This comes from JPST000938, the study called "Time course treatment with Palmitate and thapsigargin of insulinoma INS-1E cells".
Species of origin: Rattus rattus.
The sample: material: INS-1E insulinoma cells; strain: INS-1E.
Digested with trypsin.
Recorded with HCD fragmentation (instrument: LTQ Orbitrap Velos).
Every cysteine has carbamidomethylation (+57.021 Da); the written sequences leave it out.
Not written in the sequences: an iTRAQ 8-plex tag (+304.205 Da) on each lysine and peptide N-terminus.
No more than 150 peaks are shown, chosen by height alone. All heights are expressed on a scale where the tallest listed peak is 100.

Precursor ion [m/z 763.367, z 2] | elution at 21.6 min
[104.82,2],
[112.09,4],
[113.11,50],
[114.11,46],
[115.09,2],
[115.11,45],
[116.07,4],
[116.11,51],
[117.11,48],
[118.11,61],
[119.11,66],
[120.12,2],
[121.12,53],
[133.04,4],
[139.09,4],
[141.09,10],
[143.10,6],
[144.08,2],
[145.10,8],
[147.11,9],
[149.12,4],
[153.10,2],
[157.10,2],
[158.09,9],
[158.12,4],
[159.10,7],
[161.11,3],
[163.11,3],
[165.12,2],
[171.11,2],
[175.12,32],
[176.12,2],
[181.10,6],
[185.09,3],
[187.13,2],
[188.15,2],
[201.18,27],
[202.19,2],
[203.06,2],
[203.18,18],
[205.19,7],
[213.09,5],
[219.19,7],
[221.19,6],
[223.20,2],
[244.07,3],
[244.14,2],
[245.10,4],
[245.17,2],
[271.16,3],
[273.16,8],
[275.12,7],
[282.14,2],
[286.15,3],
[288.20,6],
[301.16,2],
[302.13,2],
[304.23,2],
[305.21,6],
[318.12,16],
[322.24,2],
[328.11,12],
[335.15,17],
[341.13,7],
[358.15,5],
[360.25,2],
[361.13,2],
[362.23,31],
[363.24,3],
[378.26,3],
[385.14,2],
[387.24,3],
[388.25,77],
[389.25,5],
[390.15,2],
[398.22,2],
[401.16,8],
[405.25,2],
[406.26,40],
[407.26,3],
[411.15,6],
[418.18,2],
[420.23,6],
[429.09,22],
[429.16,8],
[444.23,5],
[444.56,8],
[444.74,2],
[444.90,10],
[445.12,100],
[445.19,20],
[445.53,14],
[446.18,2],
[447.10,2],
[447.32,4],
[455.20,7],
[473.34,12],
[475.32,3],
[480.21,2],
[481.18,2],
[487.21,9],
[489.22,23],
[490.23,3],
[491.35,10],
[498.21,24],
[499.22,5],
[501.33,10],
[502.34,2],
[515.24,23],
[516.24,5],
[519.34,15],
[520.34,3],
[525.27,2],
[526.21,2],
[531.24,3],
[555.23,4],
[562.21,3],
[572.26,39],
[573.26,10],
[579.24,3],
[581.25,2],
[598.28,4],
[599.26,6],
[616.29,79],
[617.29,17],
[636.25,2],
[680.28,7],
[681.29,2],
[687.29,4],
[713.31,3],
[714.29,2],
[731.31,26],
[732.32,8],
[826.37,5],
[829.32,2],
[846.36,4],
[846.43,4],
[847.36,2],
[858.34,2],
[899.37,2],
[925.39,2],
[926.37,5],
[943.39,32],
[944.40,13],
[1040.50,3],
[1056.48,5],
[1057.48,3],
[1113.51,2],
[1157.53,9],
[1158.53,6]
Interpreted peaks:
112.09,immonium R-NH3
113.11,tag reporter
114.11,tag reporter
115.11,tag reporter
116.11,tag reporter
117.11,tag reporter
118.11,tag reporter
119.11,tag reporter
120.12,tag reporter
121.12,tag reporter
133.04,immonium C(cam)
158.09,y(1)-NH3
175.12,y(1)
176.12,y(1) 13C
305.21,intact tag
318.12,y(2)-NH3
335.15,y(2)
378.26,a(1)
406.26,b(1)
407.26,b(1) 13C
418.18,y(3)-CH4SO
491.35,a(2)
501.33,b(2)-H2O
502.34,b(2)-H2O 13C
515.24,y(4)-CH4SO
516.24,y(4)-CH4SO 13C
519.34,b(2)
520.34,b(2) 13C
562.21,y(4)-NH3
579.24,y(4)
616.29,y(5)-CH4SO
617.29,y(5)-CH4SO 13C
680.28,y(5)
681.29,y(5) 13C
731.31,y(6)-CH4SO
732.32,y(6)-CH4SO 13C
943.39,y(8)-CH4SO
944.40,y(8)-CH4SO 13C
1056.48,y(9)-CH4SO
1057.48,y(9)-CH4SO 13C
ID: TIPDDTPM[+15.9949]CR (0.99)
Mods: oxidation on M8
Chemical formula: C55[13C]7H104N17[15N]O22S2
Theoretical neutral mass: 1524.7219 Da
Cleavages seen: 6 of 9
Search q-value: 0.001
Neutral mass: 1524.719 Da
Residues the ladder does not order: P3-D5, P7-M8